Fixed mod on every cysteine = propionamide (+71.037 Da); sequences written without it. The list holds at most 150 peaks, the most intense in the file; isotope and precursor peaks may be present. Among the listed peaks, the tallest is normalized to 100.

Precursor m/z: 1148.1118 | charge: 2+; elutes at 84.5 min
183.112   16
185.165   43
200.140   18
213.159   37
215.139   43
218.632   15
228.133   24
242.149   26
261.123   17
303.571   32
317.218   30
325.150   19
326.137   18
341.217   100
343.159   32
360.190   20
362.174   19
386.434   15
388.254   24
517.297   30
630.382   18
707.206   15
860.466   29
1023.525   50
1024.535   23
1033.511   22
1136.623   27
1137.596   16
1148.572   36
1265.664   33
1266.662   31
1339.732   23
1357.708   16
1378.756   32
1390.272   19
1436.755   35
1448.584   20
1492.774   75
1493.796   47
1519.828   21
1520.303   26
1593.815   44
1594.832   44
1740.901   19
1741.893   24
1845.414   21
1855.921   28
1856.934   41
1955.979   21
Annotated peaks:
- y3 +GLK, 317.22
- y4 +A, 388.25
- y5 +E, 517.30
- y6 +I, 630.38
- y9 +YET, 1023.53
- y10 +I, 1136.62
- y11 +E, 1265.66
- y12 +L, 1378.76
- y14 +GG, 1492.77
- y15 +T, 1593.82
- y16 +F, 1740.90
- y17 +D, 1855.92
- b2 +VI, 213.16
- b3 +Q, 341.22
- b8, 860.47
- y19-NH3++, 1033.51
- a2, 185.17
- internal QV-CO, 200.14
- internal TI, 215.14
- internal QV, 228.13
- internal IQ, 242.15
- internal QVD, 343.16
- y9 isotope, 1024.54
- y11 isotope, 1266.66
- y15 isotope, 1594.83
- y16 isotope, 1741.89
- y17 isotope, 1856.93
Interpretation: VIQVDFTGGLEIYETIEAGLK, secure, 99%
PTMs: none; Precursor mass error: +1.9 ppm; Cleavages seen: 15 of 20; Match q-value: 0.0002

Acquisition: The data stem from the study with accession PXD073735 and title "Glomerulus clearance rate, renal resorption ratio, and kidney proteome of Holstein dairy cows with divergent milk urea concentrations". Sample origin: Bos taurus. The sample: strain: German Holstein; material: kidney cortex and medulla; medium: total mixed ration, 15% crude protein. The sample was digested using trypsin. MS instrument: Q Exactive HF.